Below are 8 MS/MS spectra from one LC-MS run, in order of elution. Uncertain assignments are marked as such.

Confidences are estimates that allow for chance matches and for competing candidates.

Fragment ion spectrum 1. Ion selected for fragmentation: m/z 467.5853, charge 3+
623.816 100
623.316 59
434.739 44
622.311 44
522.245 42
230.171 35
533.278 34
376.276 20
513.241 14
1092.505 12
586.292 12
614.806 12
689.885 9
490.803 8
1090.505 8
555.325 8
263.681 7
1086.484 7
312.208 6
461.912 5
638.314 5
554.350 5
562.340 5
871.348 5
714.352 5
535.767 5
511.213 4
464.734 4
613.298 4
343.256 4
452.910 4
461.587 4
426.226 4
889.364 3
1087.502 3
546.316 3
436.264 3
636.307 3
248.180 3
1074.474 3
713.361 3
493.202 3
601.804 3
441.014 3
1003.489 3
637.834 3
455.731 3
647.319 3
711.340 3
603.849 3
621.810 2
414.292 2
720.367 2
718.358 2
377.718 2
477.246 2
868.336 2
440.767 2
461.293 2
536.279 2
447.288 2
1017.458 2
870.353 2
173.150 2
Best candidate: [TMT6plex]-TSDNAVADK[TMT6plex] plus a sodium ion in place of a proton (+21.982 Da), site not determined (prob. 0.90)
Ions assigned: 230.171: whole tag, 376.276: y1, 377.718: y5^2+, 426.226: y6-NH3^2+, 434.739: y6^2+, 461.587: p-H2O^3+, 461.912: p-NH3^3+, 533.278: b3, 535.767: y8^2+, 647.319: b4, 718.358: b5

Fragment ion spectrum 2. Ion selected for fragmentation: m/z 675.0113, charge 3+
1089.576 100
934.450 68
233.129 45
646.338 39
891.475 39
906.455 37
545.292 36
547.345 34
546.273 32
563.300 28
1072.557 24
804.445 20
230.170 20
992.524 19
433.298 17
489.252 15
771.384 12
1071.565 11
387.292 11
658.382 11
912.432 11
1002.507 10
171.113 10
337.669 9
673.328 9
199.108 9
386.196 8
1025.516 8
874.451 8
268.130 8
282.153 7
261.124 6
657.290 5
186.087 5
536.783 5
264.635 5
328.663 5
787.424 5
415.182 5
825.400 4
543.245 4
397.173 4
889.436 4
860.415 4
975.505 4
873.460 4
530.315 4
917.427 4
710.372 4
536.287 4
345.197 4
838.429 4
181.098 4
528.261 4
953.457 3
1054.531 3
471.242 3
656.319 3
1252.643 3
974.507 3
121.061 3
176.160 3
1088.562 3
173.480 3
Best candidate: no reliable match

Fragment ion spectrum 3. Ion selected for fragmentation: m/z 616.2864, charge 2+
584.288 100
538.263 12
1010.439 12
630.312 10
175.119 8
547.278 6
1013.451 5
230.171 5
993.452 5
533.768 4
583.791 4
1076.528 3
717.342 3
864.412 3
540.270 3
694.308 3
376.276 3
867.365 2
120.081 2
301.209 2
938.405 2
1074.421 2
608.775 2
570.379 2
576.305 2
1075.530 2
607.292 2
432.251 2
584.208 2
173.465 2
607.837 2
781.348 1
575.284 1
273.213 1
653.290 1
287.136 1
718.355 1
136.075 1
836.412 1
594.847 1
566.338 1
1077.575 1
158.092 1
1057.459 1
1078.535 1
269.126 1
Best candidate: [TMT6plex]-AMM[Oxidation]DSFER (prob. 0.95)
Intensity explained: 71%
Termini: one end was not made by the enzyme
Ions assigned: 120.081: imm(F), 158.092: y1-NH3, 175.119: y1, 230.171: whole tag, 273.213: a1, 287.136: y2-NH3, 301.209: b1, 432.251: b2, 538.263: y4, 584.288: p-CH4SO^2+, 607.292: p-H2O^2+, 630.312: b4-CH4SO, 653.290: y5, 694.308: b4, 717.342: b5-CH4SO, 781.348: b5, 864.412: b6-CH4SO, 867.365: y7-CH4SO, 993.452: b7-CH4SO, 1057.459: b7

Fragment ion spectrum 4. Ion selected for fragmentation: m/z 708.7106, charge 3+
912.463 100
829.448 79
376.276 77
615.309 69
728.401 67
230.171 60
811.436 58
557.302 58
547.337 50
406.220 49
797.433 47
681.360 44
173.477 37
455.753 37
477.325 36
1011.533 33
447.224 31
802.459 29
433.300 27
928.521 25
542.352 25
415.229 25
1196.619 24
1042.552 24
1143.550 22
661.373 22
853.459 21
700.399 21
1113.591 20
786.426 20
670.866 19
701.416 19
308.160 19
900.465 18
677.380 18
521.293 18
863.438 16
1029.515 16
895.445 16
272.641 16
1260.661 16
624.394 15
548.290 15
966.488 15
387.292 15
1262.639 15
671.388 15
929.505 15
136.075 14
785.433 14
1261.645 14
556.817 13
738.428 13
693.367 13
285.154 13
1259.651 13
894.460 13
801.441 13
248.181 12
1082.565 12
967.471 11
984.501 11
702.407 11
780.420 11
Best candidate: unidentified

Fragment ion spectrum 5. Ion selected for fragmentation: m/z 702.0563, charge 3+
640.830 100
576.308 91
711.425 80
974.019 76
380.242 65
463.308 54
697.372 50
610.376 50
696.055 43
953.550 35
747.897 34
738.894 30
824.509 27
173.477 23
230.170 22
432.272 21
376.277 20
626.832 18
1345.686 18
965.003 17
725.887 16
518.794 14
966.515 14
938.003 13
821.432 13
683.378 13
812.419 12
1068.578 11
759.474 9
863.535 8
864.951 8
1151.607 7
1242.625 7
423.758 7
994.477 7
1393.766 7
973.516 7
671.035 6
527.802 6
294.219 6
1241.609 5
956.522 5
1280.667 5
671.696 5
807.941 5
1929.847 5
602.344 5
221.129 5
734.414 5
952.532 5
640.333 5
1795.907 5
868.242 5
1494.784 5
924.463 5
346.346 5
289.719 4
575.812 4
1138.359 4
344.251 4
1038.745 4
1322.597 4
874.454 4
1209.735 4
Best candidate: [TMT6plex]-K[TMT6plex]GDSW[Trp->Kynurenin]DELTFSK[TMT6plex] (prob. 0.90)
Intensity explained: 69%
Ions assigned: 230.170: whole tag, 294.219: b1^2+, 376.277: y1, 380.242: b3^2+, 423.758: b4^2+, 463.308: y2, 518.794: b5^2+, 576.308: b6^2+, 610.376: y3, 640.830: b7^2+, 696.055: p-H2O^3+, 697.372: b8^2+, 711.425: y4, 738.894: b9-H2O^2+, 747.897: b9^2+, 759.474: b3, 812.419: b10-H2O^2+, 821.432: b10^2+, 824.509: y5, 864.951: b11^2+, 953.550: y6, 1068.578: y7, 1151.607: b6, 1345.686: y9, 1494.784: b9

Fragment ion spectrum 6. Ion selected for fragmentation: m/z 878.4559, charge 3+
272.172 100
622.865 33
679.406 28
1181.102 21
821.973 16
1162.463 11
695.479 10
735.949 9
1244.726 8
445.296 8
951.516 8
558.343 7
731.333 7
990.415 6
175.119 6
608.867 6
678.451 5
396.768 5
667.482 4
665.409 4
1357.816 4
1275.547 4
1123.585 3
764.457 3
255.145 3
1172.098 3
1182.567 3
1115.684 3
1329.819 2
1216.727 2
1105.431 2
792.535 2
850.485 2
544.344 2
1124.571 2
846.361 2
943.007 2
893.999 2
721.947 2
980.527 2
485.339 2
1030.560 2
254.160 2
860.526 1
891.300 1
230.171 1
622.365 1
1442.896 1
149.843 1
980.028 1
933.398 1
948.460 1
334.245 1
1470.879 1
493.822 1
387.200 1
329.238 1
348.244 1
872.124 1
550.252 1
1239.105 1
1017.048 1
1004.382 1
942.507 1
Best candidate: [TMT6plex]-VRPLPPPEELLGDGSDGTADDPR via the M+1 peak (prob. 0.99)
Intensity explained: 92%
Ions assigned: 175.119: y1, 230.171: whole tag, 254.160: y2-H2O, 255.145: y2-NH3, 272.172: y2, 329.238: b1, 348.244: b4^2+, 387.200: y3, 396.768: b5^2+, 445.296: b6^2+, 485.339: b2, 493.822: b7^2+, 550.252: internal PPPEE, 558.343: b8^2+, 622.865: b9^2+, 667.482: a4, 678.451: b4-NH3, 679.406: b10^2+, 695.479: b4, 731.333: y7, 735.949: b11^2+, 764.457: b12^2+, 792.535: b5, 821.973: b13^2+, 846.361: y8, 850.485: b14^2+, 872.124: p-H2O^3+, 893.999: b15^2+, 933.398: y9, 942.507: b16-H2O^2+, 943.007: b16-NH3^2+, 951.516: b16^2+, 980.028: b17^2+, 980.527: b17^2+ 13C, 990.415: y10, 1030.560: b18^2+, 1105.431: y11, 1115.684: b8, 1123.585: b20^2+, 1162.463: y12, 1172.098: b21-H2O^2+, 1181.102: b21^2+, 1216.727: a9, 1244.726: b9, 1275.547: y13, 1329.819: a10, 1357.816: b10, 1442.896: a11, 1470.879: b11

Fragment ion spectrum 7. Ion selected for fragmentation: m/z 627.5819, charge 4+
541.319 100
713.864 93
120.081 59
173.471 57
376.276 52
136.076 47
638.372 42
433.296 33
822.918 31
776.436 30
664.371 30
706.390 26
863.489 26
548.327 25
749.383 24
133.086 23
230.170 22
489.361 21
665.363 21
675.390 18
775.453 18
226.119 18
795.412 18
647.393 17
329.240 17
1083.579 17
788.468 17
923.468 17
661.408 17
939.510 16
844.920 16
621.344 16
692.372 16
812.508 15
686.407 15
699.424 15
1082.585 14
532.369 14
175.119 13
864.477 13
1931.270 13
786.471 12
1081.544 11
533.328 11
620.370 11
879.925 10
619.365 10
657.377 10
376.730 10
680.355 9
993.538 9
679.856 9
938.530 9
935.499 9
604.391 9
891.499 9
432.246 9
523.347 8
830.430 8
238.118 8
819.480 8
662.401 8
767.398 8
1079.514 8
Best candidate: unassigned

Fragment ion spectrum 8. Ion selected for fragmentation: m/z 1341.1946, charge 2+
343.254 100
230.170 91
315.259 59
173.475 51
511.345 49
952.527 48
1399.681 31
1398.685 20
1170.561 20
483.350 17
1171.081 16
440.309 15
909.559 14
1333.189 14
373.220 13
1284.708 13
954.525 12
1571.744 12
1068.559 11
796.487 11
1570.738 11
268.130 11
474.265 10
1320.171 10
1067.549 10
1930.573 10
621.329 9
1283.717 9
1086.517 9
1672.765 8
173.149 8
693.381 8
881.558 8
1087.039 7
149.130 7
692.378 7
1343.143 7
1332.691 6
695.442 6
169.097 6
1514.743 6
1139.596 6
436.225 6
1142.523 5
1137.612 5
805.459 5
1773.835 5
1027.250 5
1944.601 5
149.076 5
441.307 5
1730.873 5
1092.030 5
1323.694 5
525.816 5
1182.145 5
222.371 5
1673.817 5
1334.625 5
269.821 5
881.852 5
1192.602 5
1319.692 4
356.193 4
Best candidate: [TMT6plex]-LPAPSTITTGN[Deamidated]TC[Carbamidomethyl]ANFLAFTPTR (prob. 0.75); else [TMT6plex]-LPAPSTITTGNTC[Carbamidomethyl]AN[Deamidated]FLAFTPTR (prob. 0.15)
Ions assigned for the first candidate: 169.097: internal PA, 230.170: whole tag, 315.259: a1, 343.254: b1, 356.193: y3-NH3, 373.220: y3, 440.309: b2, 474.265: y4, 483.350: a3, 511.345: b3, 621.329: y5, 692.378: y6, 695.442: b5, 796.487: b6, 805.459: y7, 909.559: b7, 952.527: y8, 1137.612: y10, 1283.717: b11, 1332.691: p-NH3^2+, 1333.189: p-NH3^2+ 13C, 1398.685: y12, 1399.681: y12 13C, 1570.738: y14, 1571.744: y14 13C

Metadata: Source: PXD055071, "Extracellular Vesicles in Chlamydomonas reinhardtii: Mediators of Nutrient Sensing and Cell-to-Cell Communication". The biological source of the sample is Chlamydomonas reinhardtii. The sample: material: extracellular vesicles from culture medium. Protease for the digest: trypsin. MS instrument: Orbitrap Fusion | fragmentation: HCD.